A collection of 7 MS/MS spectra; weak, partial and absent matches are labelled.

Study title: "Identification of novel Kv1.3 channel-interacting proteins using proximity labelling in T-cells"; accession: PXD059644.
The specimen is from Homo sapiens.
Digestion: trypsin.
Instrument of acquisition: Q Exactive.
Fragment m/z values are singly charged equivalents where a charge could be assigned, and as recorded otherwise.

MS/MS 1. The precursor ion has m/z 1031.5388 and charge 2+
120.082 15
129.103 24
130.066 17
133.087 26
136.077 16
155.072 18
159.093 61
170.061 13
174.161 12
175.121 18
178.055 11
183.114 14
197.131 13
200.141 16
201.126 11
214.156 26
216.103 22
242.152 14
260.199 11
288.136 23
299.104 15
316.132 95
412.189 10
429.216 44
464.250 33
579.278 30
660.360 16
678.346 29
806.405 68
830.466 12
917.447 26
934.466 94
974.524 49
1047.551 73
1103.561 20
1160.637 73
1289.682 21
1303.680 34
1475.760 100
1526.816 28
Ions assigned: {"y2": 260.199, "y6": 660.360, "y8": 830.466, "y10": 974.524, "y11": 1103.561, "y13": 1303.680, "y1-18": 129.103, "y15-18": 1526.816, "imm. F": 120.082}
Putative peptide: DVFRQLSLEGSGLGVEDLK
Confidence in the match: probable
Other candidates: -
Mods: none | Formula: C90H148N24O31 | Precursor error: -5.4 ppm | Explained intensity: 17% | Observed mass: 2061.063 Da | Peptide ends: one end was not made by the enzyme

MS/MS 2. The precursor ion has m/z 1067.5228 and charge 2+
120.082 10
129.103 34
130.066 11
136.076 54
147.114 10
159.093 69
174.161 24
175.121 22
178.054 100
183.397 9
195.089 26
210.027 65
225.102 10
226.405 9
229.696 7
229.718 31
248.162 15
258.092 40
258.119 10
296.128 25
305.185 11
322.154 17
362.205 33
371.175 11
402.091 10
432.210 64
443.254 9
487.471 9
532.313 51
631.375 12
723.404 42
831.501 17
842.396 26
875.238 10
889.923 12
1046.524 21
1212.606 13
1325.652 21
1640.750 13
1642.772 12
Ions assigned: {"y1": 147.114, "y2": 248.162, "y3": 305.185, "y4": 362.205, "y6": 532.313, "y9": 831.501, "b2": 195.089, "y1-18": 129.103, "imm. F": 120.082}
Putative peptide: HGGGGGGFGGGGFGSRSLVGLGGTK at M+1
Confidence in the match: probable
Other candidates: -
Mods: none | Formula: C91H141N31O29 | Explained intensity: 21% | Observed mass: 2133.031 Da (M+1 peak)

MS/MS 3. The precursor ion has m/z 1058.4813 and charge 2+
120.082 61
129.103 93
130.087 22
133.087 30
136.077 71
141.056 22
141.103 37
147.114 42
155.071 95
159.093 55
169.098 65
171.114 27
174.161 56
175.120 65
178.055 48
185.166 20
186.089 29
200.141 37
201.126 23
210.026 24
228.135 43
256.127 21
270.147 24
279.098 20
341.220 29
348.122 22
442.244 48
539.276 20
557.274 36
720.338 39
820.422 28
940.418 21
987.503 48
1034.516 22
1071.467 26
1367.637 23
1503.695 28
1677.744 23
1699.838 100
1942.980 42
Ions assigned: {"y1": 147.114, "y4": 442.244, "y5": 557.274, "y6": 720.338, "y8": 940.418, "y9": 1071.467, "b2": 171.114, "y1-18": 129.103, "y1-17": 130.087, "internal GAG": 186.089, "imm. F": 120.082, "imm. Y": 136.077, "imm. W": 159.093}
Putative peptide: LGAGQFGEVWMGYYN[+0.9840]GHTK
Confidence in the match: probable
Other candidates: -
Mods: deamidation on N15 | Formula: C97H134N24O28S | Precursor error: -1.9 ppm | Explained intensity: 36% | Observed mass: 2114.948 Da

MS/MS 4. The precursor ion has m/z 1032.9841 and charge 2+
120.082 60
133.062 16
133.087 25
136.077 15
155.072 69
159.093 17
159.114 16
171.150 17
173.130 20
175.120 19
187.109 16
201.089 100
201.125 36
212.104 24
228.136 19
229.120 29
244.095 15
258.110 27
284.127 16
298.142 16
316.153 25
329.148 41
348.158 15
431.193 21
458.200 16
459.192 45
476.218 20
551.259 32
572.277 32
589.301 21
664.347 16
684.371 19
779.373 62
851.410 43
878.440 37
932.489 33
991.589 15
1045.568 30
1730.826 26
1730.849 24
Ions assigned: {"b2": 258.110, "b3": 329.148, "b4": 476.218, "b5": 589.301, "y2-18": 201.089, "b4-18": 458.200, "b4-17": 459.192, "b5-17": 572.277, "b6-18": 684.371, "internal DSL-18": 298.142, "internal DSL": 316.153, "internal EAF": 348.158, "imm. F": 120.082}
Putative peptide: QEAFLLNEDLGDSLDSVEA
Confidence in the match: uncertain
Other candidates: -
Observed mass: 2063.954 Da

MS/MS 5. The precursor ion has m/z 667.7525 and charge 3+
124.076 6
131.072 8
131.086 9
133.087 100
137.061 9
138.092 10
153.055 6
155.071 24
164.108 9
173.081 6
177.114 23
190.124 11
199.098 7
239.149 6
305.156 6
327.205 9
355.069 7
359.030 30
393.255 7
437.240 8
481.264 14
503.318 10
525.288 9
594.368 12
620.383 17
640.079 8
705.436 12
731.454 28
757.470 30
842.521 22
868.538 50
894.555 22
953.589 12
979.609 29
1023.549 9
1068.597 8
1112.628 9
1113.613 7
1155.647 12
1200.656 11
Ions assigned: {"y4": 620.383, "y11^2": 731.454, "y14^2": 894.555}
Putative peptide: VNVNLLIFLLNKK[+57.0215]FLR
Confidence in the match: outside chance
Other candidates: -
Observed mass: 2000.236 Da

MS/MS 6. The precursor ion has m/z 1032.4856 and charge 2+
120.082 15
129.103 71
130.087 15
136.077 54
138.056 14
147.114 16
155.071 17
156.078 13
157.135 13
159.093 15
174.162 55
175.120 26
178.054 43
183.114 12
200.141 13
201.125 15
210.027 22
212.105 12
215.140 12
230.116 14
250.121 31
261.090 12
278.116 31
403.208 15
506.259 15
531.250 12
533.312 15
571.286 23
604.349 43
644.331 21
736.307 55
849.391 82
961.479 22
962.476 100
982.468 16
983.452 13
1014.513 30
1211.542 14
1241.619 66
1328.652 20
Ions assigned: {"y1": 175.120, "y3": 403.208, "y6": 736.307, "y7": 849.391, "b12": 1328.652, "b2-64": 212.105}
Putative peptide: M[+15.9949]QTHISDTSVVLSMDNNR
Confidence in the match: outside chance
Other candidates: -
Observed mass: 2062.957 Da

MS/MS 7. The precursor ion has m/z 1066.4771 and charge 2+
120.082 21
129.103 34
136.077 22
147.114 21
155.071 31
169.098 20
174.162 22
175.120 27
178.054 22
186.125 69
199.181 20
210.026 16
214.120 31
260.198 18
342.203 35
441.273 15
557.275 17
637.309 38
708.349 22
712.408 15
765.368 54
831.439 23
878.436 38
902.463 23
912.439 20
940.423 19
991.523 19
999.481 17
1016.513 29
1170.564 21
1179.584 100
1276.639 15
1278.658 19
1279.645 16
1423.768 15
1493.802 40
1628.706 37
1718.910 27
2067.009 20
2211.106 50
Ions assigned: {"y1": 147.114, "y5": 557.275, "y8": 940.423, "y1-18": 129.103, "imm. F": 120.082, "imm. Y": 136.077}
Putative peptide: LGAGQFGEVWM[+15.9949]GYYN[+0.9840]GHTK
Confidence in the match: outside chance
Other candidates: KMGGDDVMAC[+57.0215]VHDDNGRVR (outside chance)
More than one sequence is compatible with the scan.
Observed mass: 2130.940 Da